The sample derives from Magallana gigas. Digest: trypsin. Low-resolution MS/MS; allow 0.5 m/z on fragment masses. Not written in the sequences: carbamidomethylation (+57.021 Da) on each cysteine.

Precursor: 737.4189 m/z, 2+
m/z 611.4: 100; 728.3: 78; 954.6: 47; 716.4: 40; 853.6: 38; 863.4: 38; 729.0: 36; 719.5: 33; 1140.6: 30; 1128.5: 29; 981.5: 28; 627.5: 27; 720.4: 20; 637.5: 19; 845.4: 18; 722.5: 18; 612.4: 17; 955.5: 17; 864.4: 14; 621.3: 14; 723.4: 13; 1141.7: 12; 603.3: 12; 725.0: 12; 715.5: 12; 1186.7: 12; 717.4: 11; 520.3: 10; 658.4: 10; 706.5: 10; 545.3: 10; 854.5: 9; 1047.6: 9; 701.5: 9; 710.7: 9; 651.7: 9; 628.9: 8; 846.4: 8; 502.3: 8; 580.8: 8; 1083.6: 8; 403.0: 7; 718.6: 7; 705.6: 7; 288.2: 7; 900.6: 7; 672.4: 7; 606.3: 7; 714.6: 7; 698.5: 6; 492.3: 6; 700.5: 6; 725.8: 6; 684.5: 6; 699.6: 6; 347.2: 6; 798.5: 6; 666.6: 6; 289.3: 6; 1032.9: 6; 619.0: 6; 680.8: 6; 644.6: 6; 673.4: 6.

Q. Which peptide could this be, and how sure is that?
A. GYLGETLEPLLLR
Match probability: 99%

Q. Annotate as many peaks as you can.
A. 288.2 (y2), 611.4 (y5), 853.6 (y7), 954.6 (y8), 1083.6 (y9), 1140.6 (y10), 627.5 (y11(2+)), 520.3 (b5), 621.3 (b6), 863.4 (b8), 1186.7 (b11), 722.5 (y6-18), 502.3 (b5-18), 603.3 (b6-18), 716.4 (b7-18), 845.4 (b8-18), 492.3 (a5), 728.3 (precursor-18(2+)), 612.4 (y5 iso1), 717.4 (b7-18 iso1), 854.5 (y7 iso1), 864.4 (b8 iso1), 955.5 (y8 iso1), 1141.7 (y10 iso1)

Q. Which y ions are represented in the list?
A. y2, y5, y7, y8, y9, y10 and y11.

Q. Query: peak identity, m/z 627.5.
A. You are looking at y11(2+) at m/z 627.5, which corresponds to the last 11 residues (LGETLEPLLLR), charge 2+.

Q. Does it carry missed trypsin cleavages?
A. No missed cleavages.